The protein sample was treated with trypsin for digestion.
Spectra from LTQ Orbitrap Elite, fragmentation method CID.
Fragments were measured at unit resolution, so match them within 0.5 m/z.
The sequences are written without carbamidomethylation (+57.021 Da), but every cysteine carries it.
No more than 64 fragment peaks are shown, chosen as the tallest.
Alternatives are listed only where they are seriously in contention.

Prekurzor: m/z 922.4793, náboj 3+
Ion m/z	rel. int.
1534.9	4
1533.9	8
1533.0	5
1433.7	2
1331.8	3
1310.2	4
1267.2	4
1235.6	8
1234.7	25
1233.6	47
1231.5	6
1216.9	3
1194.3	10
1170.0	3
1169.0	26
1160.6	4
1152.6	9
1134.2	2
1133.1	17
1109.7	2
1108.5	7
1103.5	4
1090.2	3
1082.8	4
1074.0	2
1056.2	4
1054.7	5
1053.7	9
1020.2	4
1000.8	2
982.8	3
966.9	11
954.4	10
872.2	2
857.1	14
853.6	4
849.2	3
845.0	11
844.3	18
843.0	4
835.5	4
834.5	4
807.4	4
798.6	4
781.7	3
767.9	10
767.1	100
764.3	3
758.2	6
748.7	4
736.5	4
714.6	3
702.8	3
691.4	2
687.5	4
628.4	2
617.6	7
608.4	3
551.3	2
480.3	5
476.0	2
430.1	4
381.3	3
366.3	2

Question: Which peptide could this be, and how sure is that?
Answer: {"YSKNILDRQDPPSVVVTSHQAPGEK": "99%"}

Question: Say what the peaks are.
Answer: [(954.4, "y9"), (1053.7, "y10 +V"), (1152.6, "y11 +V"), (767.1, "y15^2+"), (966.9, "y18^2+ +RQD"), (1194.3, "y22^2+"), (834.5, "b7"), (1233.6, "b10 +RQD"), (807.4, "b14^2+"), (857.1, "b15^2+ +V"), (1133.1, "b20^2+"), (1169.0, "b21^2+ +A"), (1310.2, "b24^2+ +PGE"), (691.4, "a6"), (1054.7, "y10 isotope"), (1234.7, "b10 isotope")]

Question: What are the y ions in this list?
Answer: y9, y10, y11, y15, y18 and y22.

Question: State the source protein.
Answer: Zinc-alpha-2-glycoprotein (AZGP1, P25311), residues 196 to 220.